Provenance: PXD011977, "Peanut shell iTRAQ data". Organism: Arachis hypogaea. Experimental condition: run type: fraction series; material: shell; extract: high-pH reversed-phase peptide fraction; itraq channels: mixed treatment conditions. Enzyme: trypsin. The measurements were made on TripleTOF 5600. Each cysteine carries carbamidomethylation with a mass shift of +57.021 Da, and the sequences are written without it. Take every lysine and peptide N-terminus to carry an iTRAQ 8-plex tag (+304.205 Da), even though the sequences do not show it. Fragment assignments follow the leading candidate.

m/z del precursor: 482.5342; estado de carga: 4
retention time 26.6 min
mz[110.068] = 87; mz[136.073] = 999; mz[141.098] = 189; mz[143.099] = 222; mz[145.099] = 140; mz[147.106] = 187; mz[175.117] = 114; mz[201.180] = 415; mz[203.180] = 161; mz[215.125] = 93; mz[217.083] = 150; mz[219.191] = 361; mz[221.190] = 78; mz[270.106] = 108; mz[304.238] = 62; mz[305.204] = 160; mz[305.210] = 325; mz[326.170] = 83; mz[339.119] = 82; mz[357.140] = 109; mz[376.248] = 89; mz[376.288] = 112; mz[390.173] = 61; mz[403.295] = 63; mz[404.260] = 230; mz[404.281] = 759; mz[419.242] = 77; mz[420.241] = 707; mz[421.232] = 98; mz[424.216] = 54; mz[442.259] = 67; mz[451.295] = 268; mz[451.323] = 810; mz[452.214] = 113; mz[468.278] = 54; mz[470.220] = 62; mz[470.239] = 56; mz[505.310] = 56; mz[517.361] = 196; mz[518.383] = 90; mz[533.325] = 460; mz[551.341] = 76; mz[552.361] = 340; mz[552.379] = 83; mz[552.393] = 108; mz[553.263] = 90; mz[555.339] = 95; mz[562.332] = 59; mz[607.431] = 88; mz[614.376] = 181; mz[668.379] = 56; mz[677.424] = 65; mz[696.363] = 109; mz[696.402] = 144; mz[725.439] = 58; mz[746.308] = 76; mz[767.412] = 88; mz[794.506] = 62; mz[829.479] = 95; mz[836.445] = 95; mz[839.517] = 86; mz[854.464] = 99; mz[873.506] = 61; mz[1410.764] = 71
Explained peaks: 451.323 [y1]; 552.361 [y2]; 794.506 [y4]; 1410.764 [y10]; 404.281 [b1]; 517.361 [b2]; 873.506 [b6]; 562.332 [y7-H2O²⁺]; 376.288 [a1]; 390.173 [internal-LM[Oxidation]E]
Hits:
1) VLPDGSLM[Oxidation]EITK (99%)
Formula: C71[13C]14H147N19[15N]2O26S
Precursor mass error: +6.2 ppm